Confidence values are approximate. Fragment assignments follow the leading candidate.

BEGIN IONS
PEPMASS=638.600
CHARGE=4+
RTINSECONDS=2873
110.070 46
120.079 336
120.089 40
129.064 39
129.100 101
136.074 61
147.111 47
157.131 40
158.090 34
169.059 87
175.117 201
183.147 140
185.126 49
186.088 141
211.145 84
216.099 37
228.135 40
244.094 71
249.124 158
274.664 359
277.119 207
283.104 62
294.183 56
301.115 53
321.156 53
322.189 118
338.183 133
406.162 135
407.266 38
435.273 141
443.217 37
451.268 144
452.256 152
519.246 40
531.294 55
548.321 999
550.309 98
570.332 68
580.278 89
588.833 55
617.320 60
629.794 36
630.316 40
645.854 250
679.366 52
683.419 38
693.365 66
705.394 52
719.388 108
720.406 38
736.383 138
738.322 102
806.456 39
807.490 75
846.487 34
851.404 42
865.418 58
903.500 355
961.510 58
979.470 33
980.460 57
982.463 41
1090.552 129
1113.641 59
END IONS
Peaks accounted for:
- y1 +R, 175.117
- y3 +MH, 443.217
- y4 +H, 580.278
- y5 +L, 693.365
- y6 +L, 806.456
- y7 +P, 903.500
- y7++, 452.256
- y9 +PI, 1113.641
- b2 +LA, 185.126
- b7, 807.490
- b11++, 588.833
- b12++ +N, 645.854
- b13++ +F, 719.388
- y1-NH3, 158.090
- y11-NH3++, 679.366
- y12-NH3++, 736.383
- a2, 157.131
- Imm-H, 110.070
- Imm-F, 120.079
ID: LAIKPFHPSANNFPIPLLHMHR with an M+1 precursor
Probability: 80%
Alternative assignments: LAIKPFHPSANN(deam)FPIPLLHMHR - 10%
Organism: Homo sapiens

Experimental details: The sample was taken from Homo sapiens. Proteins were digested with trypsin. MS2 fragmentation method: HCD.